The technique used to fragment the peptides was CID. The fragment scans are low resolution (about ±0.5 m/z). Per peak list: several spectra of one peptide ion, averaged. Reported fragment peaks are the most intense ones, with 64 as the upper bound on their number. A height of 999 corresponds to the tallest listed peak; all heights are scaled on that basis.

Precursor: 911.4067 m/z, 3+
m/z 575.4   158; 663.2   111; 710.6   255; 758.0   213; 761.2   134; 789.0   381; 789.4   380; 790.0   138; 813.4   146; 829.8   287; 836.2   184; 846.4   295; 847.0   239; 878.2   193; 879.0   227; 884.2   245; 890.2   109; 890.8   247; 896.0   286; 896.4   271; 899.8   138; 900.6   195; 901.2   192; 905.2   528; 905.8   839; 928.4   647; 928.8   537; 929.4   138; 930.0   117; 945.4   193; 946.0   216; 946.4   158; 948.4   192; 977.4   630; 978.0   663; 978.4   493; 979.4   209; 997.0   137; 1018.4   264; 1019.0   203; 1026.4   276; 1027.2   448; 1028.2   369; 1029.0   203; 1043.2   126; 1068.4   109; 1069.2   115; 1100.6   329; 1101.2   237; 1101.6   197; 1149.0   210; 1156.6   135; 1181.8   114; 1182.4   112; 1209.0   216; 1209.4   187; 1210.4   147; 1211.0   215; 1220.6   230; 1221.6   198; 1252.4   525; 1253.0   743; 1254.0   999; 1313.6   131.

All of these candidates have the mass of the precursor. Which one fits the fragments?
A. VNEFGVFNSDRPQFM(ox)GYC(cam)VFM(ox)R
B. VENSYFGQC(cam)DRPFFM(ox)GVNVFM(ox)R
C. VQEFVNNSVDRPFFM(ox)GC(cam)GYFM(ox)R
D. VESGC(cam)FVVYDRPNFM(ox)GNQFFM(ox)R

Option D. The b and y ion matches total 1 for A, 3 for B, 1 for C and 13 for D.

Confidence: high, 99%
Interpreted peaks:
ion	m/z
y12++	789.0
y13++	846.4
y14++	928.4
y15++	977.4
y16++	1027.2
y17++	1100.6
y19++	1209.0
y20++	1253.0
b10+	1156.6
b14++	836.2
precursor-H2O+++	905.8